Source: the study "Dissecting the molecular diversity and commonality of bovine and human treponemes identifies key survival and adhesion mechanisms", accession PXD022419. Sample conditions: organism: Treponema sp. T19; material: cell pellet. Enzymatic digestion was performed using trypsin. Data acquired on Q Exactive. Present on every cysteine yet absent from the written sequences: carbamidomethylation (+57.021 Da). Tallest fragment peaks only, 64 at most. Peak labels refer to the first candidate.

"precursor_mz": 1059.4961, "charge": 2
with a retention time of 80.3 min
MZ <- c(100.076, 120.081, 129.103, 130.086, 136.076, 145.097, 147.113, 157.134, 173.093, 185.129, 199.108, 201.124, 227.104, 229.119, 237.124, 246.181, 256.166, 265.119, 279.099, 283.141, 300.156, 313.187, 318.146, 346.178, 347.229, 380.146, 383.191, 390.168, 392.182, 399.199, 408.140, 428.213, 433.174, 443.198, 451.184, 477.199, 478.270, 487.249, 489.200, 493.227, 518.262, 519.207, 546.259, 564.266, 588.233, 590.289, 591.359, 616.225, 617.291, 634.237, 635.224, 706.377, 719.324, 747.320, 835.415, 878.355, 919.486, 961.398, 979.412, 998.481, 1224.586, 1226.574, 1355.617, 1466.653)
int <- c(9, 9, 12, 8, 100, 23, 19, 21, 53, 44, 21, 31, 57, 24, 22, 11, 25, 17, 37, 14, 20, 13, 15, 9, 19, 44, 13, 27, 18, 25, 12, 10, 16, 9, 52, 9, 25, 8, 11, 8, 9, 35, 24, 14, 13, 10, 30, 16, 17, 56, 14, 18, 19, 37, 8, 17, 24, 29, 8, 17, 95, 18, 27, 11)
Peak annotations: y1 (147.113); y2 (246.181); y3 (347.229); y4 (478.270); y5 (591.359); y6 (706.377); y7 (835.415); y8 (998.481); y10 (1224.586); y11 (1355.617); b2 (173.093); b4 (451.184); b5 (564.266); y1-H2O (129.103); y1-NH3 (130.086); y12-NH3 (1466.653); b3-H2O (318.146); b4-H2O (433.174); b5-H2O (546.259); b6-H2O (617.291); a2 (145.097); internal-LA-CO (157.134); internal-LA (185.129); internal-PE-CO (199.108); internal-TV (201.124); internal-PE (227.104); internal-DL (229.119); internal-TY-CO (237.124); internal-TY (265.119); internal-YD (279.099); internal-DLA (300.156); internal-LAQ (313.187); internal-LMT (346.178); internal-TYD (380.146); internal-PEY (390.168); internal-YDL (392.182); internal-YED (408.140); internal-DLAQ (428.213); internal-EDLM (489.200); internal-TYDL (493.227); internal-PEYE (519.207); internal-PEYED (634.237); internal-PEYEDL (747.320); Y immonium (136.076)
Best match: ATYDLAQMPEYEDLMTVK [almost certain, 99%]
Formula: C93H144N20O32S2
Theoretical neutral mass: 2116.9697 Da
Cleavages seen: 13 of 17
Protein: 4-hydroxybutyryl-CoA dehydratase/vinylacetyl-CoA-Delta-isomerase (HMPREF9195_01869, A0AA87NQI7)
Protein positions: 45-62
Observed mass: 2116.978 Da
Residues the ladder does not order: A1-T2, Y3-D4, A6-Q7, P9-E10